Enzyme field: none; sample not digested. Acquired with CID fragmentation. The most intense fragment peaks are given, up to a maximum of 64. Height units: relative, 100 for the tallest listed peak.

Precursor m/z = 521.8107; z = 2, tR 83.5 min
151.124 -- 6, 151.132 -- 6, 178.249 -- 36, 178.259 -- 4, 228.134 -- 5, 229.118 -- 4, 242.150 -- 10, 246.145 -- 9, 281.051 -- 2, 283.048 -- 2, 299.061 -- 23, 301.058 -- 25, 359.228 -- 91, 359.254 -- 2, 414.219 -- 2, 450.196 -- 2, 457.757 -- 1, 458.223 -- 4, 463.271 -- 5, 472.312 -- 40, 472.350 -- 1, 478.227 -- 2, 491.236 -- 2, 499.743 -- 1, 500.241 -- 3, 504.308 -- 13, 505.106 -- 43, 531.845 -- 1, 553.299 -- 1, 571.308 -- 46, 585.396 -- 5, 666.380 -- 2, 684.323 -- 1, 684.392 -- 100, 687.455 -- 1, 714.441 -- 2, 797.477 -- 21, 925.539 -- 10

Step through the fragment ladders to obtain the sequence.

Precursor m/z 521.8107 at 2+ works out to 1041.607 Da neutral mass.

y series, read from the C-terminus, starting from water plus a proton (19.018):
y2 246.145: +227.127 = a mass that would fit A + R, or L/I + N, or Q + V
y3 359.228: +113.083 = L/I
y4 472.312: +113.084 = L/I
y5 585.396: +113.084 = L/I
y6 714.441: +129.045 = E
From the last y ion up to MH+: 328.17 = a stretch of undetermined residues

b ions read from the N-terminal end; the starting point is a proton (1.007):
b ion 458.223: +457.216 = a stretch of undetermined residues
b ion 571.308: +113.085 = L/I
b ion 684.392: +113.084 = L/I
b ion 797.477: +113.085 = L/I
b ion 925.539: +128.062 = Q
Gap between the last b ion and the whole peptide (MH+, less water): 99.06 = V

Sequence with mass gaps: [328.17]ELLLQV. Mass does not tell L from I, so L stands for either.

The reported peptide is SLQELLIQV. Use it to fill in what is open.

SLQ weighs 328.175, for the gap of 328.17.
Its calculated mass is 1041.607 Da, and the precursor gives 1041.607.

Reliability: 85%
Alternative assignments: DIQTLILQV - 10%
Fragment ions (top candidate): 246.145 y2; 359.228 y3; 472.312 y4; 585.396 y5; 714.441 y6; 458.223 b4; 571.308 b5; 684.392 b6; 797.477 b7; 925.539 b8; 228.134 y2-H2O; 229.118 y2-NH3; 553.299 b5-H2O; 666.380 b6-H2O; 242.150 internal LQ